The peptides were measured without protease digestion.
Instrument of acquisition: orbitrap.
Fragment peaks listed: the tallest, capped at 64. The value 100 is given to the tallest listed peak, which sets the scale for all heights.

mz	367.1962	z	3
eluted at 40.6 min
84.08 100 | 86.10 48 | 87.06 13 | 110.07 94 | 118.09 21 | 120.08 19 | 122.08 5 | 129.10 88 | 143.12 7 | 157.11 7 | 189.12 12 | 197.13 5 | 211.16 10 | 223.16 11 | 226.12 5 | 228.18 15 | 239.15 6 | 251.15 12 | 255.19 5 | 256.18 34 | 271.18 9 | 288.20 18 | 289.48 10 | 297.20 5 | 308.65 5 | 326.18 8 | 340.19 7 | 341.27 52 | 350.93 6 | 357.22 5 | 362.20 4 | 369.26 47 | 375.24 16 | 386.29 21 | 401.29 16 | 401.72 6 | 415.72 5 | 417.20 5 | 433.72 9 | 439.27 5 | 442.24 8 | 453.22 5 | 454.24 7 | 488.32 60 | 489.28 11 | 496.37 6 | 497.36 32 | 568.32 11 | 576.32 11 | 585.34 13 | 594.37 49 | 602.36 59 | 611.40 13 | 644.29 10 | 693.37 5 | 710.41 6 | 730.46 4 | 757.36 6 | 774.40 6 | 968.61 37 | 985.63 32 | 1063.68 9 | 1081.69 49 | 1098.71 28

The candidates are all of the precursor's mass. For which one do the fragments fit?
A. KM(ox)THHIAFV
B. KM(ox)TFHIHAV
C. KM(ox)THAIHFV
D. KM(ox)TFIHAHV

B fits best.

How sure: 0.99
Interpreted peaks: 84.08 [K-NH3 immonium]; 110.07 [H immonium]; 86.10 [L/I immonium]; 118.09 [y1]; 120.08 [F immonium]; 189.12 [y2]; 576.32 [y5]; 644.29 [b5-NH3]; 326.18 [y3]; 774.40 [b6]; 757.36 [b6-NH3]; 439.27 [y4]; 362.20 [y6^2]